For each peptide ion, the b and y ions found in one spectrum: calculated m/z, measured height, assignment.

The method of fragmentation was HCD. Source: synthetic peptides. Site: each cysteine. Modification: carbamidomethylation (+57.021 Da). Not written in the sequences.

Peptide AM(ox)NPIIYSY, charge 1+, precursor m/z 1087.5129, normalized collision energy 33
m=182.081;h=0.01[y1]  m=219.080;h=0.51[b2]  m=333.123;h=1.00[b3]  m=430.175;h=0.50[b4]  m=432.177;h=0.06[y3]
m=543.260;h=0.50[b5]  m=545.261;h=0.04[y4]  m=656.344;h=0.30[b6]  m=755.397;h=0.23[y6]  m=819.407;h=0.09[b7]
m=869.440;h=0.01[y7]  m=906.439;h=0.03[b8]

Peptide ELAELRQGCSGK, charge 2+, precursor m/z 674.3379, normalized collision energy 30
m=147.113;h=0.45[y1]  m=204.134;h=0.49[y2]  m=243.134;h=0.55[b2]  m=291.166;h=0.47[y3]  m=314.171;h=0.11[b3]
m=443.214;h=0.22[b4]  m=451.197;h=0.10[y4]  m=453.235;h=0.47[y8^2]  m=508.218;h=0.26[y5]  m=517.756;h=0.27[y9^2]
m=553.275;h=1.00[y10^2]  m=609.817;h=0.69[y11^2]  m=636.277;h=0.22[y6]  m=792.378;h=0.44[y7]  m=840.457;h=0.12[b7]
m=897.479;h=0.07[b8]  m=905.462;h=0.70[y8]  m=1034.505;h=0.61[y9]  m=1057.510;h=0.34[b9]  m=1105.542;h=0.92[y10]
m=1144.542;h=0.20[b10]  m=1201.563;h=0.41[b11]

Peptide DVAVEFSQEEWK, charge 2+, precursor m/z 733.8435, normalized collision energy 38
m=147.113;h=0.10[y1]  m=215.103;h=1.00[b2]  m=286.140;h=0.69[b3]  m=333.192;h=0.27[y2]  m=385.208;h=0.06[b4]
m=462.235;h=0.09[y3]  m=591.277;h=0.11[y4]  m=719.336;h=0.05[y5]  m=806.368;h=0.17[y6]  m=953.436;h=0.16[y7]
m=1082.479;h=0.14[y8]  m=1181.547;h=0.04[y9]  m=1252.584;h=0.03[y10]